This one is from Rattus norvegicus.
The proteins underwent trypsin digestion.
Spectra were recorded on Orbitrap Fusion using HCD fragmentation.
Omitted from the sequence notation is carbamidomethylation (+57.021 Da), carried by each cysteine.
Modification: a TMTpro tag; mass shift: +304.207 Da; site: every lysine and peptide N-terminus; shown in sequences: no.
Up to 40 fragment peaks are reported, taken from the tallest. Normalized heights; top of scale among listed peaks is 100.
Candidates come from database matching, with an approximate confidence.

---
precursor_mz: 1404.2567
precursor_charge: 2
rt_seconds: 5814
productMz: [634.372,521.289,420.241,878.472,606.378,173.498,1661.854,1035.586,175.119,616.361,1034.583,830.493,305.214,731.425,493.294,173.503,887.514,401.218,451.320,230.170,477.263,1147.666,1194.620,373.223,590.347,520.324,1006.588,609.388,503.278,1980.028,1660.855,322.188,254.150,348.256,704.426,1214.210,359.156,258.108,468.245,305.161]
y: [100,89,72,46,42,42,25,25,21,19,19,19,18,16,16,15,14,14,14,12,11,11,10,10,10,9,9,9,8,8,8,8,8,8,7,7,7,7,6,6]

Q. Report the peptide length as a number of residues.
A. Residue count: 22.

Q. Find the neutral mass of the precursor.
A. Mass (neutral) 2806.499 Da, computed as (m/z − 1.00728) × 2.

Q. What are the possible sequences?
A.
1) DTLPVGFIPIQETVDTQEVVFR, 99%

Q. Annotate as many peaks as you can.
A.
ion	m/z
y1+	175.119
internal-PVG	254.150
internal-QE	258.108
y2-NH3+	305.161
tag ion	305.214
y2+	322.188
internal-QET	359.156
internal-PVGF	401.218
b1+	420.241
internal-PIQE	468.245
a2+	493.294
b2-H2O+	503.278
y4+	520.324
b2+	521.289
a3+	606.378
b3-H2O+	616.361
b3+	634.372
b4+	731.425
b5+	830.493
y7+	878.472
b6+	887.514
a7+	1006.588
b7+	1034.583
b8+	1147.666
y14+	1660.855

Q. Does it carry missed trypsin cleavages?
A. Zero missed sites.